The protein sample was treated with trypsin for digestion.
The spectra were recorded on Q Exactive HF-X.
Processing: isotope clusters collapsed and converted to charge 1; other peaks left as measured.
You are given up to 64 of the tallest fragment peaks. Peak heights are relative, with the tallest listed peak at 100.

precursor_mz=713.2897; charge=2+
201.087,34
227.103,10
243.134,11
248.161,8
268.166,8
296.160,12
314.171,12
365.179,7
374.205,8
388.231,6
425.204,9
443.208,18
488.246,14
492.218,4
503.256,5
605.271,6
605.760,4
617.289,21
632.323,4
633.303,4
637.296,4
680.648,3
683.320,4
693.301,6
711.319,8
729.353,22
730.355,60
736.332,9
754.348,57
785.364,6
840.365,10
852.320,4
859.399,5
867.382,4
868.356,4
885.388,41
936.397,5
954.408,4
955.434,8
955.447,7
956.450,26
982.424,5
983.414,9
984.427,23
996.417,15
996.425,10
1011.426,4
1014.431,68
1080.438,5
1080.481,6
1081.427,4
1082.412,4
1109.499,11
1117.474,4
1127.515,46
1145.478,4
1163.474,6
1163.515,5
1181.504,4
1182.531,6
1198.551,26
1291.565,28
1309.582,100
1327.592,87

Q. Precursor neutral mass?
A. 1424.565 Da, i.e. (m/z − 1.00728) × 2.

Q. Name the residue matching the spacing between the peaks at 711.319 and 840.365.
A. The difference is 129.046, which corresponds to glutamate (E), residue mass 129.043.

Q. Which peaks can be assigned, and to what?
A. 201.087 [b2]; 243.134 [internal IE]; 248.161 [y2]; 296.160 [b3-H2O]; 314.171 [b3]; 374.205 [y4-H3PO4]; 425.204 [b4-H2O]; 443.208 [b4]; 488.246 [y5-H3PO4]; 617.289 [y6-H3PO4]; 683.320 [a6]; 693.301 [b6-H2O]; 711.319 [b6]; 754.348 [y7-H3PO4]; 840.365 [b7]; 852.320 [y7]; 885.388 [y8-H3PO4]; 936.397 [b8-H2O]; 954.408 [b8]; 983.414 [a9]; 1011.426 [b9]; 1014.431 [y9-H3PO4]; 1080.438 [b10-H3PO4]; 1081.427 [b10-H3PO4 13C]; 1082.412 [b10-H3PO4 13C2]; 1127.515 [y10-H3PO4]; 1181.504 [b11-H3PO4]; 1198.551 [y11-H3PO4]

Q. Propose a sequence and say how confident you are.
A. EAIEMHENGS(+79.97)TK, 0.90 or EAIEMHENGST(+79.97)K, 0.05